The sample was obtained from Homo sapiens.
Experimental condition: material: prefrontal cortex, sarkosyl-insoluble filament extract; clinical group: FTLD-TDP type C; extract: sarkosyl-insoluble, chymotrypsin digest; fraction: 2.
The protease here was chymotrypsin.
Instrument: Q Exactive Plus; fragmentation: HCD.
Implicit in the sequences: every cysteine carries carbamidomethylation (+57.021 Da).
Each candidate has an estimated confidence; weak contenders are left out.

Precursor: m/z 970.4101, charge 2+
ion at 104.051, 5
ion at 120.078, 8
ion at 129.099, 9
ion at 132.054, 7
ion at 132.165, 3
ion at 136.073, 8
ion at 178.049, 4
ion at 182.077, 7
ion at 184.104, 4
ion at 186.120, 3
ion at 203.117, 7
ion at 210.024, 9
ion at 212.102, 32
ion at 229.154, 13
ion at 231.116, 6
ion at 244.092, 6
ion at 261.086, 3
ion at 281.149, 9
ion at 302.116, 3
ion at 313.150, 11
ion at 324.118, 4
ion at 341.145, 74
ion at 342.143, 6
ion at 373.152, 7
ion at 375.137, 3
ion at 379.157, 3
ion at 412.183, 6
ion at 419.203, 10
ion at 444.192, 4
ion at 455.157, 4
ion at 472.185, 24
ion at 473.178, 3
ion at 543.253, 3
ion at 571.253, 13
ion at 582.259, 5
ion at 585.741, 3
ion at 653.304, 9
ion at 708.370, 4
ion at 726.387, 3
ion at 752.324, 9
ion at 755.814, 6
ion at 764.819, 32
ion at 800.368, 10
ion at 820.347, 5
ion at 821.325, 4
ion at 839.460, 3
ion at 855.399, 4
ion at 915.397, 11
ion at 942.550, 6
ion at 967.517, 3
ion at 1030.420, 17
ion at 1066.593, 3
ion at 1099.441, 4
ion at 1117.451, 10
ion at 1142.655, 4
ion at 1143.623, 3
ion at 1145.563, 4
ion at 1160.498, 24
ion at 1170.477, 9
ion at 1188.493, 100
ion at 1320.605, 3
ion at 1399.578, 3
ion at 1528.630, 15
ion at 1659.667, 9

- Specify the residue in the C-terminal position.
  Y (tyrosine).

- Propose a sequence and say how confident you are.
  RFDYAFDDSAPNEMVY, probability 0.99

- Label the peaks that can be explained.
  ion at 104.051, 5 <imm(M)>
ion at 120.078, 8 <imm(F)>
ion at 129.099, 9 <?>
ion at 132.054, 7 <?>
ion at 132.165, 3 <?>
ion at 136.073, 8 <?>
ion at 178.049, 4 <?>
ion at 182.077, 7 <?>
ion at 184.104, 4 <?>
ion at 186.120, 3 <?>
ion at 203.117, 7 <?>
ion at 210.024, 9 <?>
ion at 212.102, 32 <int(PN)>
ion at 229.154, 13 <?>
ion at 231.116, 6 <int(MV)>
ion at 244.092, 6 <int(NE)>
ion at 261.086, 3 <?>
ion at 281.149, 9 <y_2>
ion at 302.116, 3 <?>
ion at 313.150, 11 <?>
ion at 324.118, 4 <?>
ion at 341.145, 74 <int(PNE)>
ion at 342.143, 6 <?>
ion at 373.152, 7 <?>
ion at 375.137, 3 <?>
ion at 379.157, 3 <?>
ion at 412.183, 6 <y_3>
ion at 419.203, 10 <b_3>
ion at 444.192, 4 <?>
ion at 455.157, 4 <?>
ion at 472.185, 24 <int(PNEM)>
ion at 473.178, 3 <?>
ion at 543.253, 3 <?>
ion at 571.253, 13 <int(PNEMV)>
ion at 582.259, 5 <b_4>
ion at 585.741, 3 <b_10-H2O++>
ion at 653.304, 9 <b_5>
ion at 708.370, 4 <?>
ion at 726.387, 3 <?>
ion at 752.324, 9 <y_6>
ion at 755.814, 6 <b_13-H2O++>
ion at 764.819, 32 <b_13++>
ion at 800.368, 10 <b_6>
ion at 820.347, 5 <?>
ion at 821.325, 4 <b_14-H2O++>
ion at 839.460, 3 <?>
ion at 855.399, 4 <?>
ion at 915.397, 11 <b_7>
ion at 942.550, 6 <?>
ion at 967.517, 3 <?>
ion at 1030.420, 17 <b_8>
ion at 1066.593, 3 <?>
ion at 1099.441, 4 <b_9-H2O>
ion at 1117.451, 10 <b_9>
ion at 1142.655, 4 <?>
ion at 1143.623, 3 <?>
ion at 1145.563, 4 <?>
ion at 1160.498, 24 <a_10>
ion at 1170.477, 9 <b_10-H2O>
ion at 1188.493, 100 <b_10>
ion at 1320.605, 3 <?>
ion at 1399.578, 3 <b_12>
ion at 1528.630, 15 <b_13>
ion at 1659.667, 9 <b_14>

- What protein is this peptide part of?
  Kinesin-like protein KIF2A (KIF2A, O00139), residues 275 to 290.

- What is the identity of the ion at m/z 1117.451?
  That's b_9 at m/z 1117.451, in other words the first 9 residues (RFDYAFDDS), charge 1+.

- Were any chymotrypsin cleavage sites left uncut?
  The missed-cleavage count is 3, with no cut after F2, Y4 and F6.